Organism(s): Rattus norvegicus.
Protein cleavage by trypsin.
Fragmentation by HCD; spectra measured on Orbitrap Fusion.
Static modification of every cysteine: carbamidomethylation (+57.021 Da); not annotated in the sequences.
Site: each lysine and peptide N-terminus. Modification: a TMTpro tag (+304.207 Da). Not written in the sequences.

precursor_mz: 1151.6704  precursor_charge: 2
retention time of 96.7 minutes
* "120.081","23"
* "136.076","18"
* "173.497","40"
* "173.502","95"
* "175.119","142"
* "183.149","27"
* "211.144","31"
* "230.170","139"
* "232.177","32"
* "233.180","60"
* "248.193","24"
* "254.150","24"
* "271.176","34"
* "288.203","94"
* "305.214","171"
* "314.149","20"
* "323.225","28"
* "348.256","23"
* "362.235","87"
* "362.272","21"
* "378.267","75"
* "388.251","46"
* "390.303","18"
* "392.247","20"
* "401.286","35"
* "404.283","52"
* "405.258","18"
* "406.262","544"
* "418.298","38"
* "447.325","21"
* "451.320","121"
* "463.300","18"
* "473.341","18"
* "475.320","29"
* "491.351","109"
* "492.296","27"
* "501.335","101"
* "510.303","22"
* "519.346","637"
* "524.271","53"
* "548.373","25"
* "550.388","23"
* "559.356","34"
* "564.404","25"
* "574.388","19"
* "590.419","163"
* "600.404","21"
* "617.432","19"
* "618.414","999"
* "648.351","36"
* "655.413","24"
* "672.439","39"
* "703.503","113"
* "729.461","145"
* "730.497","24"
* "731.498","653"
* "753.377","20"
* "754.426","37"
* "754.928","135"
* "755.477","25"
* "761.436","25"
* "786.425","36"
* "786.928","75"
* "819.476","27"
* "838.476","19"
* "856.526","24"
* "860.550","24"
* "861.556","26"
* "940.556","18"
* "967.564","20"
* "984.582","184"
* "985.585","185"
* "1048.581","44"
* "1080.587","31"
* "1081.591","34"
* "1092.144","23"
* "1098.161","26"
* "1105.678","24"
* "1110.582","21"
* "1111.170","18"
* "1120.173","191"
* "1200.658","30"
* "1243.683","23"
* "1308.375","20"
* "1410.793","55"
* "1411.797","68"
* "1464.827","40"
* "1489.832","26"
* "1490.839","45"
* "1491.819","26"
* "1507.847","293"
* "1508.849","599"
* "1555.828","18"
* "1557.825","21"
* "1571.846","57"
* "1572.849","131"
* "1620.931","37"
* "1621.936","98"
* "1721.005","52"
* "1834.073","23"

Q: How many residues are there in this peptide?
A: Number of residues: 18.

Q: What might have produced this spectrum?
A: {"TIVLPPLTDQTM(ox)IGTLLR": 0.99}

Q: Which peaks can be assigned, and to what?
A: 175.119 [y1]; 288.203 [y2]; 401.286 [y3]; 559.356 [y5]; 672.439 [y6]; 819.476 [y7]; 1048.581 [y9]; 1571.846 [y14]; 786.425 [y14 2+]; 406.262 [b1]; 519.346 [b2]; 618.414 [b3]; 731.498 [b4]; 271.176 [y2-NH3]; 655.413 [y6-NH3]; 755.477 [y7-CH4SO]; 856.526 [y8-CH4SO]; 984.582 [y9-CH4SO]; 1200.658 [y11-CH4SO]; 1410.793 [y13-CH4SO]; 1507.847 [y14-CH4SO]; 754.426 [y14-CH4SO 2+]; 1620.931 [y15-CH4SO]; 501.335 [b2-H2O]; 600.404 [b3-H2O]; 378.267 [a1]; 491.351 [a2]; 590.419 [a3]; 703.503 [a4]; 183.149 [int(LP-CO)]; 211.144 [int(LP)]; 524.271 [int(PPLTD)]; 305.214 [tag ion]; 985.585 [y9-CH4SO M+1]; 1411.797 [y13-CH4SO M+1]

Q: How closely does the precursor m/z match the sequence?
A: theoretical_mz=1151.6724; error=-1.7 ppm.

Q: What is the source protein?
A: Protein unc-13 homolog A (Unc13a, Q62768), residues 1402 to 1419.

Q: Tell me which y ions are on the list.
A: y1, y2, y3, y5, y6, y7, y9 and y14.